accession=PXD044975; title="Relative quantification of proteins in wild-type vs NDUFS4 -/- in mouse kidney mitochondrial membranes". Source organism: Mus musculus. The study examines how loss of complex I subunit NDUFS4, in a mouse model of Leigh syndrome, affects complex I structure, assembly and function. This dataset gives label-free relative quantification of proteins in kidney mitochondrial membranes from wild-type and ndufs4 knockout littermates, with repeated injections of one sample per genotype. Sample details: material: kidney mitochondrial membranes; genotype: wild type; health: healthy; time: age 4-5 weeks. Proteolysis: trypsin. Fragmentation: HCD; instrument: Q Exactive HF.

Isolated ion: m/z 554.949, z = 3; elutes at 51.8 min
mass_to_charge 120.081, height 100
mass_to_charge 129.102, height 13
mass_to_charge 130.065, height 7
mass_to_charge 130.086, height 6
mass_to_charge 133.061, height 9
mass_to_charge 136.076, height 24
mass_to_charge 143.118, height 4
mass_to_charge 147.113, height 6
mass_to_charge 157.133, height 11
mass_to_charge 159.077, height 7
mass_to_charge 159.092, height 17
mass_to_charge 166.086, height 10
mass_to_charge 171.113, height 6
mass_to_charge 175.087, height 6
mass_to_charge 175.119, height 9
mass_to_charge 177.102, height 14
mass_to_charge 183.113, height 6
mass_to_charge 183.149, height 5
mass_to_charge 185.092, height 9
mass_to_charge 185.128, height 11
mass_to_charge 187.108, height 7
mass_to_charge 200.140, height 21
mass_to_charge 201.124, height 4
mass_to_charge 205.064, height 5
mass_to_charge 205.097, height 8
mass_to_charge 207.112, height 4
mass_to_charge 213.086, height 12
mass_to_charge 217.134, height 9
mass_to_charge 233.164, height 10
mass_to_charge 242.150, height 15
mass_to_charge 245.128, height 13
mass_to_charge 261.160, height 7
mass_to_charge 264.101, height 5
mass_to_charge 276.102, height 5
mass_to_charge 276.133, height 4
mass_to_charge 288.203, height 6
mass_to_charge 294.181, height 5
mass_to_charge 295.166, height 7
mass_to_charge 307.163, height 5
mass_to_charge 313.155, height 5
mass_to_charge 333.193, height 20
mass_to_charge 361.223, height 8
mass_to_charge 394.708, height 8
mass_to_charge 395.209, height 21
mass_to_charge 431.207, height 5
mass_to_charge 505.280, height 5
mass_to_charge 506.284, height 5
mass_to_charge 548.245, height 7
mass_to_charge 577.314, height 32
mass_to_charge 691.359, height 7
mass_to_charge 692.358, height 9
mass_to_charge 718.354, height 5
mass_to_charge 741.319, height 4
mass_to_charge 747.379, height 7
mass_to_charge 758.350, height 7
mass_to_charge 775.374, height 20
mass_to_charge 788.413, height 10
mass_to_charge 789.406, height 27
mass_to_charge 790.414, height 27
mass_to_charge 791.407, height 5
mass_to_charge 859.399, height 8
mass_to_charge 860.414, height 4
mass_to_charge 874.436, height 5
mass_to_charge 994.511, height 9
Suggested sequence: NLFRDEVPDPFWK (99%)
Elemental formula: C79H111N19O21
Calculated monoisotopic mass: 1661.8202 Da
Explained intensity: 38%
Bonds covered: 6 of 12
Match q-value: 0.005
Taxon: Mus musculus
Neutral mass: 1661.825 Da
Annotated peaks: immonium F 120.081, y4 577.314, a2 200.140, b6 775.374, y2 333.193, immonium W 159.092, y1-H2O 129.102, a6 747.379, int. FRDE 548.245, b6-NH3 758.350, y1 147.113, y1-NH3 130.086, y11 2+ 718.354, b7 874.436, int. PFW 431.207